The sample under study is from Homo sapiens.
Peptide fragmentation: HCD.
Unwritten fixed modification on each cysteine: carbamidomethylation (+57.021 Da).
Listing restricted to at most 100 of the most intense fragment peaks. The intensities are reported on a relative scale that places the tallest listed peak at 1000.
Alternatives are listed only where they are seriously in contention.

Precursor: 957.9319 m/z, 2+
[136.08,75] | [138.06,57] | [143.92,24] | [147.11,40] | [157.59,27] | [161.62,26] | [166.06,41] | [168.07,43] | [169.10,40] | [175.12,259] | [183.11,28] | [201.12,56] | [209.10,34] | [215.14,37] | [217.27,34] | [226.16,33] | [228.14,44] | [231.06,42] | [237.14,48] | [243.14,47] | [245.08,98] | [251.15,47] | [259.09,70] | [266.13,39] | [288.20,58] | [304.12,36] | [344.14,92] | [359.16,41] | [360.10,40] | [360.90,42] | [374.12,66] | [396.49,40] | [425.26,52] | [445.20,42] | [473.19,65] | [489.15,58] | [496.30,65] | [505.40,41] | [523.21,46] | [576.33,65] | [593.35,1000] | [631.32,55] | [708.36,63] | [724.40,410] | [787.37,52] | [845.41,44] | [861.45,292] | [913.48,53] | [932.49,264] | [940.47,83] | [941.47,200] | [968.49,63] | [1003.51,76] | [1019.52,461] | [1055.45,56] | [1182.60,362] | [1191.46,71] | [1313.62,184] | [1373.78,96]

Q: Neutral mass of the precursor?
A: Result 1913.849 Da; calc: (m/z − 1.00728) × 2.

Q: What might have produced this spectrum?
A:
1) LDDEEMYSAHMPAHLR, probability 99%

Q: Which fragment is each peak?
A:
136.08,immonium Y
169.10,int(PA)
175.12,y1+
201.12,a2+
209.10,int(AH)
231.06,int(DD)
245.08,int(DE)
251.15,int(HL)
259.09,int(EE)
288.20,y2+
344.14,b3+
374.12,int(DEE)
425.26,y3+
473.19,b4+
489.15,int(DDEE)
496.30,y4+
576.33,y5-NH3+
593.35,y5+
724.40,y6+
861.45,y7+
932.49,y8+
1019.52,y9+
1182.60,y10+
1191.46,b10+
1313.62,y11+

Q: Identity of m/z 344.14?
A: The m/z 344.14 peak is b3+, meaning the first 3 residues (LDD), charge 1+.

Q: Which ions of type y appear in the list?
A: y1, y2, y3, y4, y5, y6, y7, y8, y9, y10 and y11.